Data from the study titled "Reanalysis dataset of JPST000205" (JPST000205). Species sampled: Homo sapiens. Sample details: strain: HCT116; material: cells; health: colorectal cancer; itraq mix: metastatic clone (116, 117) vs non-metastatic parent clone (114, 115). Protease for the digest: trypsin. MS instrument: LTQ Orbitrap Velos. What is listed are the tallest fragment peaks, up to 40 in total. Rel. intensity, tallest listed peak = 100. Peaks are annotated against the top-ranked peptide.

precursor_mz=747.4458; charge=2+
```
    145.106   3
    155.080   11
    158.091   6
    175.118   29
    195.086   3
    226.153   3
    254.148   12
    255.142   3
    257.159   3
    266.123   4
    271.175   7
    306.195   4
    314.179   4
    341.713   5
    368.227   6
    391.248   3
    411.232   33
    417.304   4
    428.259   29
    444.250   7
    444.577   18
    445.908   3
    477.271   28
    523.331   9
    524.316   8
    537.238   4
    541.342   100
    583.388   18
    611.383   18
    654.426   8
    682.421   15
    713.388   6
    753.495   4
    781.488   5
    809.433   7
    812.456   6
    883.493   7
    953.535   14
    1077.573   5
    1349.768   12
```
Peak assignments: {"y1 +R": 175.12, "y4 +PGV": 428.26, "y5 +I": 541.34, "y7 +GD": 713.39, "y8 +V": 812.46, "y9 +A": 883.49, "y11 +GH": 1077.57, "b1 +(+144.10)-K(+144.10)": 417.30, "b3 +GH": 611.38, "b4 +A": 682.42, "b5 +V": 781.49, "b7 +GD": 953.54, "b7²⁺": 477.27, "y1-NH3": 158.09, "y2-NH3": 257.16, "y3-NH3": 314.18, "y4-NH3": 411.23, "y5-NH3": 524.32, "a3": 583.39, "a4": 654.43, "a5": 753.50, "int(PG)": 155.08, "int(GH)": 195.09, "int(PGV)": 254.15, "int(GHA)": 266.12, "intact tag": 145.11}
Candidate sequences: {"(+144.10)-K(+144.10)GHAVGDIPGVR": "99%"}
PTMs: an iTRAQ 4-plex tag on the N-terminus and an iTRAQ 4-plex tag on K1
Bond coverage: 7 of 11
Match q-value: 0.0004
From protein: Small ribosomal subunit protein uS12 (RPS23, P62266)
Precursor neutral mass: 1492.877 Da